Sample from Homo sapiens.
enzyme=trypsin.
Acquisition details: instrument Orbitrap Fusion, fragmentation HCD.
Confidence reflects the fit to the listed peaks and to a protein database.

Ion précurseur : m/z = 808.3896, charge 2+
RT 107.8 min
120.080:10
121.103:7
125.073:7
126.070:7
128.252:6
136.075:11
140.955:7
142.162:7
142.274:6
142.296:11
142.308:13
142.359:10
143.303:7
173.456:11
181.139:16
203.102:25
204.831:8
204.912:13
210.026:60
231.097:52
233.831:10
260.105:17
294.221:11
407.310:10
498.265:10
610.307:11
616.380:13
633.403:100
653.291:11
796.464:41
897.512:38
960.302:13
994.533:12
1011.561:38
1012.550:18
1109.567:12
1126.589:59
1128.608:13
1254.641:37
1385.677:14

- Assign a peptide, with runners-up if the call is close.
  TEMQDNTYPEILR[Label:13C(6)]
Confidence: 0.99
Alternatives: nothing close

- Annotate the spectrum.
  633.40 -> y5; 1126.59 -> y9; 231.10 -> b2; 796.46 -> y6; 1011.56 -> y8; 897.51 -> y7; 1254.64 -> y10; 203.10 -> a2; 260.11 -> internal MQ; 181.14 -> y1; 1385.68 -> y11; 616.38 -> y5-NH3; 1109.57 -> y9-NH3; 994.53 -> y8-NH3; 136.08 -> immonium Y; 294.22 -> y2; 407.31 -> y3